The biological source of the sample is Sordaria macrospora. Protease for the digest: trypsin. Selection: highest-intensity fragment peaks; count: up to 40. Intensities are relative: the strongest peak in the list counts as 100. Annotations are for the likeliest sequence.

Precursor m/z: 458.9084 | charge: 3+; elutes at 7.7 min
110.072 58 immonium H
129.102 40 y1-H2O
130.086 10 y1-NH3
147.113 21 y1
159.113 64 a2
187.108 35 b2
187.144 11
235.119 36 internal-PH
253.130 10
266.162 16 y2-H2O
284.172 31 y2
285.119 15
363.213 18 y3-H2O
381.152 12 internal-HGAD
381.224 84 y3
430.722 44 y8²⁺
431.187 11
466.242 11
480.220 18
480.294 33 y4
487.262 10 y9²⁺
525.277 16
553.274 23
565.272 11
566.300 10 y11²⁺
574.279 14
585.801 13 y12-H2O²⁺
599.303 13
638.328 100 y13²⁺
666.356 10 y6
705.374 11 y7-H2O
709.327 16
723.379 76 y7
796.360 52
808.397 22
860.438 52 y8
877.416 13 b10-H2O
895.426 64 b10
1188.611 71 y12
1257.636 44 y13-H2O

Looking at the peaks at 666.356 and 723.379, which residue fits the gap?
The match is glycine (G): gap 57.023, residue mass 57.021.

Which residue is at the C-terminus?
The residue is lysine (K).

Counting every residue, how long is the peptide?
It has 14 residues.

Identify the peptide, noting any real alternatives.
VSGGTLHGADVPHK
Confidence in the match: confident, 99%

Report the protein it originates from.
Uncharacterized protein (SMACR_06560, A0A8S8ZS49), residues 412 to 425.

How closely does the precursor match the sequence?
Error -1.3 ppm vs. calculated m/z 458.9090.

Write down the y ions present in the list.
y1, y2, y3, y4, y6, y7, y8, y9, y11, y12 and y13.

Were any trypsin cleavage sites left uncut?
Missed sites: 0.